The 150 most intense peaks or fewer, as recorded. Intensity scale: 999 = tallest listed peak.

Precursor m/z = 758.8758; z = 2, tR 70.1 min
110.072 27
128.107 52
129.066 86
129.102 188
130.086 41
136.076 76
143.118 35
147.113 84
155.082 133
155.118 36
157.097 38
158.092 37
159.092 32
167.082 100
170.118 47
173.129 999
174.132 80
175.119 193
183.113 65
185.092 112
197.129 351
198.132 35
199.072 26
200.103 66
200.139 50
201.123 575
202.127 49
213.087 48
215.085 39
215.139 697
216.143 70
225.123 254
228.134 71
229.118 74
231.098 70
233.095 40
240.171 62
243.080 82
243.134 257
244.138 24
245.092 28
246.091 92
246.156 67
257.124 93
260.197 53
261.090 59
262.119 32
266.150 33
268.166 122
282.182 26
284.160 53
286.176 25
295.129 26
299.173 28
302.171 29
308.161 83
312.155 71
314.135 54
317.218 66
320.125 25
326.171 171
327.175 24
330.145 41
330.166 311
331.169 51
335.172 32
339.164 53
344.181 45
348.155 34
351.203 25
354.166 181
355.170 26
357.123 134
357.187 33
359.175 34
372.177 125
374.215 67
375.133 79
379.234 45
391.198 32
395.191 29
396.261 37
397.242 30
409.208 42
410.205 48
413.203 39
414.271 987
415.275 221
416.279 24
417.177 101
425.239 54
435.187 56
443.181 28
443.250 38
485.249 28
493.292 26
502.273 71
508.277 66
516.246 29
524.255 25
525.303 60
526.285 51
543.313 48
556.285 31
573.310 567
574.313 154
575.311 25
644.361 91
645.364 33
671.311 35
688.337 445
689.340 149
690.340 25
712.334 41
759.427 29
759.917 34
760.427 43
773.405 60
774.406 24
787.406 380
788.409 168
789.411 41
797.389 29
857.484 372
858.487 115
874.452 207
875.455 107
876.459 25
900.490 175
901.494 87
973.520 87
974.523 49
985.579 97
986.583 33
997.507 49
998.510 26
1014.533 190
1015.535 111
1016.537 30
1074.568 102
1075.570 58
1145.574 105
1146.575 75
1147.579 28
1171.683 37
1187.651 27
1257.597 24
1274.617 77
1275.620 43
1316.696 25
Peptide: EIEMNLVDAQQAR, very strong
Modified residues: none | Error: +1.3 ppm | Intensity explained: 37% | Bonds covered: 11 of 12
Annotated peaks:
y1-NH3+	158.092
y1+	175.119
a2+	215.139
a2+ iso1	216.143
b2-H2O+	225.123
b2+	243.134
b2+ iso1	244.138
y2+	246.156
a3+	344.181
b3-H2O+	354.166
b3-H2O+ iso1	355.170
internal-EMN-H2O	357.123
y3-NH3+	357.187
internal-MNL	359.175
b3+	372.177
y3+	374.215
internal-EMN	375.133
y4-NH3+	485.249
y4+	502.273
y5-NH3+	556.285
y5+	573.310
y5+ iso1	574.313
y5+ iso2	575.311
y6-NH3+	671.311
y6+	688.337
y6+ iso1	689.340
y6+ iso2	690.340
b6-H2O+	712.334
y7+	787.406
y7+ iso1	788.409
y7+ iso2	789.411
y8+	900.490
y8+ iso1	901.494
y9-NH3+	997.507
y9-NH3+ iso1	998.510
y9+	1014.533
y9+ iso1	1015.535
y9+ iso2	1016.537
y10+	1145.574
y10+ iso1	1146.575
y10+ iso2	1147.579
y11-NH3+	1257.597
y11+	1274.617
y11+ iso1	1275.620
Apparently also in the isolation window: TVELTVTETEPGIK [z=2] - y1+ 147.113, b2+ 201.123, y2+ 260.197, y3+ 317.218, b3+ 330.166, y4+ 414.271, b4+ 443.250, y5+ 543.313, y6+ 644.361, y7+ 773.405, y8+ 874.452, y9+ 973.520, y10+ 1074.568, y11+ 1187.651, y12+ 1316.696

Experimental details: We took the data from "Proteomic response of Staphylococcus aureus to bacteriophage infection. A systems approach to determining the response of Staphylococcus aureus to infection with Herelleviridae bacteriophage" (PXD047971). Taxonomy: Staphylococcus aureus. Recorded for this sample: strain: SA191REV (sequence type 239); material: cells; medium: LB. Peptides were generated by digestion with trypsin. Instrument | Q Exactive HF.